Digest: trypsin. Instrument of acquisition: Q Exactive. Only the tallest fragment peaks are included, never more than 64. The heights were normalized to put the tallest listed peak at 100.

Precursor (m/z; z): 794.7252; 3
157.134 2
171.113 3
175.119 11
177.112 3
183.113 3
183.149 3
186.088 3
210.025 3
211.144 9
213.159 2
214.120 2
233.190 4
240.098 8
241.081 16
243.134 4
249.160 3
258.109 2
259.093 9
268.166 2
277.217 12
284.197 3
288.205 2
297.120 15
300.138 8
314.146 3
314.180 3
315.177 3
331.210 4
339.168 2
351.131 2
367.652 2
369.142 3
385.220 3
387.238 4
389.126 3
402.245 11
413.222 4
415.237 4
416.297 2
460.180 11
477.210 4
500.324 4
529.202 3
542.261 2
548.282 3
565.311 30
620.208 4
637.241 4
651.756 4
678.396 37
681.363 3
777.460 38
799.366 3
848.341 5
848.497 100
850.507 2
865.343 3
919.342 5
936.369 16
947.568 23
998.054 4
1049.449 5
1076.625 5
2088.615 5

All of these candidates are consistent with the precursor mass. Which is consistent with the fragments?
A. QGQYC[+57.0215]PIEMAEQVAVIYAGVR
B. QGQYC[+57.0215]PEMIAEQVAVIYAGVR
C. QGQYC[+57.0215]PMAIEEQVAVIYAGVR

Answer: C (QGQYC[+57.0215]PMAIEEQVAVIYAGVR).

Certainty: confident
Peaks accounted for: {"175.12": "y_1 +R", "331.21": "y_3 +GV", "402.25": "y_4 +A", "565.31": "y_5 +Y", "678.40": "y_6 +I", "777.46": "y_7 +V", "848.50": "y_8 +A", "947.57": "y_9 +V", "186.09": "b_2 +QG", "314.15": "b_3 +Q", "477.21": "b_4 +Y", "637.24": "b_5 +C[+57.0215]", "865.34": "b_7 +PM", "936.37": "b_8 +A", "1049.45": "b_9 +I", "314.18": "y_3-NH3", "385.22": "y_4-NH3", "548.28": "y_5-NH3", "297.12": "b_3-NH3", "460.18": "b_4-NH3", "620.21": "b_5-NH3", "919.34": "b_8-NH3", "171.11": "int. VA", "213.16": "int. VI", "240.10": "int. EQ-H2O", "241.08": "int. EE-H2O", "243.13": "int. IE", "258.11": "int. EQ", "259.09": "int. EE", "284.20": "int. AVI", "300.14": "int. PMA", "413.22": "int. PMAI", "542.26": "int. PMAIE"}